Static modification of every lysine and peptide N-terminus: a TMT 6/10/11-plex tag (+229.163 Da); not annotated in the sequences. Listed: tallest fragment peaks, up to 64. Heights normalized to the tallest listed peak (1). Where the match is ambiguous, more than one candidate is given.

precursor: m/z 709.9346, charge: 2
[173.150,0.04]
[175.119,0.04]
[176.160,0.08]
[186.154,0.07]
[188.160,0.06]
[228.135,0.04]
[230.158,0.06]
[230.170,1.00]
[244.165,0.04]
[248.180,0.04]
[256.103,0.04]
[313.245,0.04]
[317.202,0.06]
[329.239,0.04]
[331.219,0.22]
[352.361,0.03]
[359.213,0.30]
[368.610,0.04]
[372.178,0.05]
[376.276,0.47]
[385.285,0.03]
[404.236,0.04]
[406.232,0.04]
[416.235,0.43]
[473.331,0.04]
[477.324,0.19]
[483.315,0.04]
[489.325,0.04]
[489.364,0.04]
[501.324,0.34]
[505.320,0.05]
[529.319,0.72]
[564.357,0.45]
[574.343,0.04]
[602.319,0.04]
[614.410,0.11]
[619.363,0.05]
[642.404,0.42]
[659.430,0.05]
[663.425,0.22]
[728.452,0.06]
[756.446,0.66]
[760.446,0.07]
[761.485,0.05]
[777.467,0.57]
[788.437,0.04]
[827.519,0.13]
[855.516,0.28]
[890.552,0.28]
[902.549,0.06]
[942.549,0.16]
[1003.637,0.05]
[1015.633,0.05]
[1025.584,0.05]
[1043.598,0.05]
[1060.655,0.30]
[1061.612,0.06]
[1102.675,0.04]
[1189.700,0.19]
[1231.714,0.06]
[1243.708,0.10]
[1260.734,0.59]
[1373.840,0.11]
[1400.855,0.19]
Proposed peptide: EGLINVSTK
Estimated confidence: high, 99%
Formula: C57[13C]8H113N13[15N]2O19
Precursor error: +0.0 ppm
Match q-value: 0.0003
Protein match: Presequence protease, mitochondrial (PITRM1, A0A8C0PR27)
Taxon: Canis lupus
Neutral mass: 1417.855 Da
Order not fixed by the main ion series: none
Peak labels: {"376.276": "y1", "477.324": "y2", "564.357": "y3", "663.425": "y4", "777.467": "y5", "890.552": "y6", "1003.637": "y7", "1060.655": "y8", "359.213": "b1", "416.235": "b2", "529.319": "b3", "642.404": "b4", "756.446": "b5", "855.516": "b6", "942.549": "b7", "1043.598": "b8", "760.446": "y5-NH3", "1025.584": "b8-H2O", "331.219": "a1", "501.324": "a3", "614.410": "a4", "728.452": "a5", "827.519": "a6", "228.135": "IN internal", "230.170": "tag ion"}

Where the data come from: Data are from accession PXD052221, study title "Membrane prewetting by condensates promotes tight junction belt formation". Sample origin: Canis lupus familiaris. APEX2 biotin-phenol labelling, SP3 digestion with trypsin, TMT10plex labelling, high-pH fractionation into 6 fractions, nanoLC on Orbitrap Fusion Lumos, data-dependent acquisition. Experimental condition: strain: MDCK-II. The enzyme used for digestion was trypsin. MS used: Orbitrap Fusion Lumos.